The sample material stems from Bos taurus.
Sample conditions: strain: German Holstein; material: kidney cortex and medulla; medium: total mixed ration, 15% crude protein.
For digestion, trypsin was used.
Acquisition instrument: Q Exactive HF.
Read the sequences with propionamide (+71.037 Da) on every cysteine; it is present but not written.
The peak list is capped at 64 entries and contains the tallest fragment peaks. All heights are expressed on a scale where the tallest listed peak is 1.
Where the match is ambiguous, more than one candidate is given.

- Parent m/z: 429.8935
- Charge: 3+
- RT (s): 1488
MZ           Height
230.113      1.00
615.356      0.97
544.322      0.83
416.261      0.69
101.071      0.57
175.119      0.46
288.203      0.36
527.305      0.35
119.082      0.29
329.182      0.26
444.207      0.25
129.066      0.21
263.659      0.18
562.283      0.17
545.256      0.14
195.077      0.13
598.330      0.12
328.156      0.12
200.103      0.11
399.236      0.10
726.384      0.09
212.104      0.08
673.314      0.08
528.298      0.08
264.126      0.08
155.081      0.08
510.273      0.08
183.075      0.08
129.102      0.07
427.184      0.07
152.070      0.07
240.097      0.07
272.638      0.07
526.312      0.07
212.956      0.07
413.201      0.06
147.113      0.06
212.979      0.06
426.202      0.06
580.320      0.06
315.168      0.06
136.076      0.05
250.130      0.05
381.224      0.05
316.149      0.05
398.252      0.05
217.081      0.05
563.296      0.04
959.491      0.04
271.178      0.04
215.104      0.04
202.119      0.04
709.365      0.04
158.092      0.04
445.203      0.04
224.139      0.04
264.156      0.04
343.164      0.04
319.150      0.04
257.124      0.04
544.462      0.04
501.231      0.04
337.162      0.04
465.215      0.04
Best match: TQVDTQAQQLR
Confidence: high, 99%
Next best: nothing close
Chemical formula: C52H90N18O20 | Intensity explained: 69% | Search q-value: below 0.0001 | Protein match: Apolipoprotein A-IV (APOA4, Q32PJ2) | Residues: 144-154
Fragment annotation:
mz,ion
230.113,b2
615.356,y5
544.322,y4
416.261,y3
101.071,immonium Q
175.119,y1
288.203,y2
329.182,b3
444.207,b4
545.256,b5
598.330,y5-NH3
200.103,int QA
399.236,y3-NH3
726.384,y6-NH3
212.104,b2-H2O
673.314,b6
427.184,b4-NH3
526.312,y4-H2O
426.202,b4-H2O
316.149,int VDT
398.252,y3-H2O
217.081,int DT
959.491,y8
271.178,y2-NH3
215.104,int VD
202.119,a2
158.092,y1-NH3
257.124,int QQ